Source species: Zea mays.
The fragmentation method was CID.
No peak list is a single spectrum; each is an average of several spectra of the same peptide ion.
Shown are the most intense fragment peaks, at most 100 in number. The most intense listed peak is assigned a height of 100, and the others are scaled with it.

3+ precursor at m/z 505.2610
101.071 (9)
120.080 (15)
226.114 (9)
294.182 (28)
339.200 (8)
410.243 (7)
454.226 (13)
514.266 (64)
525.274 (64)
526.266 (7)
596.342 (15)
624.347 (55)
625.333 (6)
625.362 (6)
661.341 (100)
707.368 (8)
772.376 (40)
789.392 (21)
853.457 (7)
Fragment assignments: y2 +FK (294.182); y4 +GY (514.266); y5 +F (661.341); y6 +Q (789.392); b4 (410.243); b5 +D (525.274); b6 +V (624.347); b8 +TQ (853.457); y6-NH3 (772.376); b7-H2O (707.368); a6 (596.342); int. PQI (339.200); int. PQID (454.226); immonium Q (101.071); immonium F (120.080)
Likeliest peptide: APQIDVTQFGYFK - 0.99
Monoisotopic mass: 1512.7613 Da; Stretches of unproven order: A1-I4, G10-Y11, F12-K13